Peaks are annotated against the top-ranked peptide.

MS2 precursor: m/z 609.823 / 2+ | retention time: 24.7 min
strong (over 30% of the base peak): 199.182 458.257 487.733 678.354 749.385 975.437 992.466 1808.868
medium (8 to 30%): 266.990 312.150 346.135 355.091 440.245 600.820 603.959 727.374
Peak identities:
- y4, 458.257
- y6 +GY, 678.354
- y7 +A, 749.385
- y9 +QD, 992.466
- y4-H2O, 440.245
- y9-NH3, 975.437
- y9-H2O^2, 487.733
- a2, 199.182
- precursor-H2O^2, 600.820
Top candidate: LIQDAGYPVDK (highly likely, 90%)
PTMs: none
Formula: C55H87N13O18
Monoisotopic mass: 1217.6292 Da
Matched intensity: 72%
Bond coverage: 4 of 10
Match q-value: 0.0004
Organism: Escherichia coli

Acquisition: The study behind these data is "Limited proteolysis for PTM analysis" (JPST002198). Enzyme: trypsin. Measured on TripleTOF 5600.